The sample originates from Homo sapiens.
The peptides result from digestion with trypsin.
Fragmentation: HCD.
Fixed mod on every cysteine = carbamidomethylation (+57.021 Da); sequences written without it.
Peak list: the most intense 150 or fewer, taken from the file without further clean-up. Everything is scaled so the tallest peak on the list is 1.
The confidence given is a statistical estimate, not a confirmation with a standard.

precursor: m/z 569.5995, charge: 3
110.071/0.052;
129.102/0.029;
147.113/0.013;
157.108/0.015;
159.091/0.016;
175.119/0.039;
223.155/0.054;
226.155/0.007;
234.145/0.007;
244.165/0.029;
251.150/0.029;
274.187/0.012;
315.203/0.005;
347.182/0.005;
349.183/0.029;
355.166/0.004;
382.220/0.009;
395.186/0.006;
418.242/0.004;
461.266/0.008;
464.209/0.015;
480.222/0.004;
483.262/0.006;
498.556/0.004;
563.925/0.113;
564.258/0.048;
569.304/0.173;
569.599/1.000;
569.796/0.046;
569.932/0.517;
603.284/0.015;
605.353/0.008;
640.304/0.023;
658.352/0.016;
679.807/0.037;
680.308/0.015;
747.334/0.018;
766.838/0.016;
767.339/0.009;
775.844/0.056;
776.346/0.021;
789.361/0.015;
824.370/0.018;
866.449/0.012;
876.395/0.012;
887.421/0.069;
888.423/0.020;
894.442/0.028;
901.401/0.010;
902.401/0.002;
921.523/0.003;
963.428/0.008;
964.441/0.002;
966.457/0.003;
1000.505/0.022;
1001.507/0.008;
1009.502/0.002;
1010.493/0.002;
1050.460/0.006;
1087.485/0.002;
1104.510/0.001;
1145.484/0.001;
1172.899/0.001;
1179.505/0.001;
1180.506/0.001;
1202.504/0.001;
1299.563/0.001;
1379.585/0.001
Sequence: RGPAEESSSWRDSSR
How sure: very high, 99%
Modifications: none; Bonds covered: 9 of 14; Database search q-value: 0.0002
Assigned peaks: 157.11 y1-H2O, 159.09 imm. W, 175.12 y1, 349.18 y3, 355.17 b7-H2O^2, 382.22 b4, 395.19 y6-NH3^2, 464.21 y4, 498.56 y13^3, 563.93 precursor-NH3^3, 564.26 precursor-NH3^3+i, 569.60 precursor^3, 569.93 precursor^3+i, 603.28 y5-NH3, 640.30 b6, 679.81 b12^2, 680.31 b12^2+i, 747.33 y13^2, 766.84 b14^2, 767.34 b14^2+i, 775.84 y14^2, 776.35 y14^2+i, 789.36 y6-NH3, 876.40 y7-NH3, 901.40 b9, 902.40 b9+i, 963.43 y8-NH3, 1050.46 y9-NH3, 1087.49 b10, 1179.51 y10-NH3, 1180.51 y10-NH3+i, 1379.59 y12-NH3